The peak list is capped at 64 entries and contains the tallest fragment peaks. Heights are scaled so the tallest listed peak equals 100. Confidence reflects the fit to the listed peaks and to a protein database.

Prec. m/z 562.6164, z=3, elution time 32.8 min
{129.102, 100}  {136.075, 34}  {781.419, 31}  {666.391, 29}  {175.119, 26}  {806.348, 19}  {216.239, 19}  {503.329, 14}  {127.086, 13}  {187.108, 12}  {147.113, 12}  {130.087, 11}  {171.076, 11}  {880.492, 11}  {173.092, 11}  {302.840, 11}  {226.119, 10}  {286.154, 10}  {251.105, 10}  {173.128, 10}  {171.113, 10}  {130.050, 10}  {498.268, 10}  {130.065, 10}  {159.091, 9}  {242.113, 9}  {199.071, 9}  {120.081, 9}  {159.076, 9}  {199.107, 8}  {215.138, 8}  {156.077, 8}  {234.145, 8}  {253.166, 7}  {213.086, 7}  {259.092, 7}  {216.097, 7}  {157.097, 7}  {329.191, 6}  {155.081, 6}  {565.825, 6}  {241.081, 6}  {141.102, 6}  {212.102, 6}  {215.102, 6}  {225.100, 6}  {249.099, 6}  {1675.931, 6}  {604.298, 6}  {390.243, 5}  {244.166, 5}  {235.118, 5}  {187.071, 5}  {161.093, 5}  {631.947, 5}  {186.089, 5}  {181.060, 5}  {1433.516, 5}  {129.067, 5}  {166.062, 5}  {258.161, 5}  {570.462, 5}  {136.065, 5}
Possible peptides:
1. KSTASESDVDYLRKS (99%)
Calculated monoisotopic mass: 1684.8268 Da
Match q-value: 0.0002
Source protein: Mitochondrial distribution and morphology protein 35 (IFM60648_04969, A0ABQ1AAI9)
Order not fixed by the main ion series: K1-E6, K14-S15
Interpreted peaks:
{129.102, 100} [none]  {136.075, 34} [imm. Y]  {781.419, 31} [y6]  {666.391, 29} [y5]  {175.119, 26} [none]  {806.348, 19} [b8]  {216.239, 19} [none]  {503.329, 14} [y4]  {127.086, 13} [none]  {187.108, 12} [none]  {147.113, 12} [none]  {130.087, 11} [none]  {171.076, 11} [none]  {880.492, 11} [y7]  {173.092, 11} [none]  {302.840, 11} [none]  {226.119, 10} [none]  {286.154, 10} [none]  {251.105, 10} [none]  {173.128, 10} [none]  {171.113, 10} [none]  {130.050, 10} [none]  {498.268, 10} [y8 2+]  {130.065, 10} [none]  {159.091, 9} [none]  {242.113, 9} [none]  {199.071, 9} [none]  {120.081, 9} [none]  {159.076, 9} [none]  {199.107, 8} [b2-NH3]  {215.138, 8} [none]  {156.077, 8} [none]  {234.145, 8} [y2]  {253.166, 7} [none]  {213.086, 7} [none]  {259.092, 7} [none]  {216.097, 7} [none]  {157.097, 7} [none]  {329.191, 6} [none]  {155.081, 6} [none]  {565.825, 6} [none]  {241.081, 6} [none]  {141.102, 6} [none]  {212.102, 6} [none]  {215.102, 6} [none]  {225.100, 6} [none]  {249.099, 6} [none]  {1675.931, 6} [none]  {604.298, 6} [b6]  {390.243, 5} [y3]  {244.166, 5} [none]  {235.118, 5} [none]  {187.071, 5} [none]  {161.093, 5} [none]  {631.947, 5} [none]  {186.089, 5} [none]  {181.060, 5} [none]  {1433.516, 5} [none]  {129.067, 5} [none]  {166.062, 5} [none]  {258.161, 5} [none]  {570.462, 5} [none]  {136.065, 5} [none]

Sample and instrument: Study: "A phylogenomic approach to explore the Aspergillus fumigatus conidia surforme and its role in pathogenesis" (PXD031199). The sample: material: conidial surface peptides (trypsin shaving); medium: potato dextrose agar. The proteins had been digested by trypsin. Source instrument: Q Exactive HF.